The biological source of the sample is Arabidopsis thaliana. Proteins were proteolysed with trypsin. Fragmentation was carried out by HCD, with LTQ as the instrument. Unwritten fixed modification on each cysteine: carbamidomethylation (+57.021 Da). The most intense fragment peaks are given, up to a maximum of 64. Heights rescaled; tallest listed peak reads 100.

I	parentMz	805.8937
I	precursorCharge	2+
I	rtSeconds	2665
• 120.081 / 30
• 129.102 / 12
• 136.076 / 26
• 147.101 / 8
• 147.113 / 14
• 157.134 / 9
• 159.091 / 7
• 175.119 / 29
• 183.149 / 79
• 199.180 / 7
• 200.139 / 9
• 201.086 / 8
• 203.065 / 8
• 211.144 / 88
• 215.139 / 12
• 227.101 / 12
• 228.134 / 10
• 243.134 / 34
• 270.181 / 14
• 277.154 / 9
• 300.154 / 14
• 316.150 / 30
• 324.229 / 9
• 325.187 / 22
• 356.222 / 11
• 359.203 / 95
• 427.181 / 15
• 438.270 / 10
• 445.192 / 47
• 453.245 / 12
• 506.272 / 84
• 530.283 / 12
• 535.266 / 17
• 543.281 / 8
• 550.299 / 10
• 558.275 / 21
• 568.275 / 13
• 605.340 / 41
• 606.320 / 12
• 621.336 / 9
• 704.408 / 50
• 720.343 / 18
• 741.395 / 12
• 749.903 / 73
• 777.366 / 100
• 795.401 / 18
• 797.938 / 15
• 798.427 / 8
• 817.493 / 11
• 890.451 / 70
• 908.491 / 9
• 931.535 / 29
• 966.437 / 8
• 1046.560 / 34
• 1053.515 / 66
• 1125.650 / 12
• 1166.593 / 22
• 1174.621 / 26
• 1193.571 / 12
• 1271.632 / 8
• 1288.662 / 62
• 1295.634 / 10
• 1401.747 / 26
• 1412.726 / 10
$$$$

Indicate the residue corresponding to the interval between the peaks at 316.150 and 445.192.
A gap of 129.042 fits glutamate (E), residue mass 129.043.

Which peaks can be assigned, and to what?
175.119 -> y1 | 535.266 -> y5 | 720.343 -> y7 | 777.366 -> y8 | 890.451 -> y9 | 1053.515 -> y10 | 1166.593 -> y11 | 1295.634 -> y12 | 203.065 -> b2 | 316.150 -> b3 | 445.192 -> b4 | 558.275 -> b5 | 427.181 -> b4-H2O | 530.283 -> a5 | 136.076 -> immonium Y

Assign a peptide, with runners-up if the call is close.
{"SDIELYLGNAGTAMR": "99%"}

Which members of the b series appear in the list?
b2, b3, b4 and b5.

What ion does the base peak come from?
What appears at m/z 777.366 is y8, namely the last 8 residues (GNAGTAMR), charge 1+.

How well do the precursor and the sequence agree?
Taking 805.8958 as the calculated m/z, the error equals -2.6 ppm.